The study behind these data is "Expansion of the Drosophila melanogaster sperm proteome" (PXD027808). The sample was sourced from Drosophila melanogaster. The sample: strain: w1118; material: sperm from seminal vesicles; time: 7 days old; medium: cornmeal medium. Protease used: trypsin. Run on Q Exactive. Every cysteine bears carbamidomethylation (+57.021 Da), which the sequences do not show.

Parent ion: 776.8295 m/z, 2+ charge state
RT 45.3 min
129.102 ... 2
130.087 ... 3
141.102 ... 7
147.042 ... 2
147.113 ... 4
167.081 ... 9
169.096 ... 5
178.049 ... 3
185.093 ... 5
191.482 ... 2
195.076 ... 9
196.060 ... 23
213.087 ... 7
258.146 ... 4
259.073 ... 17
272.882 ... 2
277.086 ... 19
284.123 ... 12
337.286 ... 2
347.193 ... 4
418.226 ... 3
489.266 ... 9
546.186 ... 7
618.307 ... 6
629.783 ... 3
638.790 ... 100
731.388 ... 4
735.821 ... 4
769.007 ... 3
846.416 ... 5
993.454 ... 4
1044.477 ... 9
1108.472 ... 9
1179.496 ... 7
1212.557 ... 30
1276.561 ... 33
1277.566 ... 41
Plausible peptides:
1) EM[Oxidation]PADM[Oxidation]DIEAAAEK | 99%
Molecular formula: C62H101N15O27S2
Calculated monoisotopic mass: 1551.6433 Da
Mass error: +0.8 ppm
Intensity explained: 76%
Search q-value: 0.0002
Source protein: Dynein heavy chain at 62B (Dhc62B, Q7KVA7)
Organism: Drosophila melanogaster
Precursor neutral mass: 1551.644 Da
Order taken from the database: E1-M2, P3-A4, A12-E13
Fragment matches: 129.102 = y1-H2O | 130.087 = y1-NH3 | 141.102 = internal PA-CO | 147.113 = y1 | 169.096 = internal PA | 213.087 = b2-CH4SO | 258.146 = y2-H2O | 259.073 = b2-H2O | 277.086 = b2 | 284.123 = internal PAD | 347.193 = y3 | 418.226 = y4 | 489.266 = y5 | 546.186 = internal PADM[Oxidation]D | 618.307 = y6 | 629.783 = y12-H2O++ | 638.790 = y12++ | 731.388 = y7 | 846.416 = y8 | 993.454 = y9 | 1044.477 = y10-CH4SO | 1108.472 = y10 | 1276.561 = y12 | 1277.566 = y12 isotope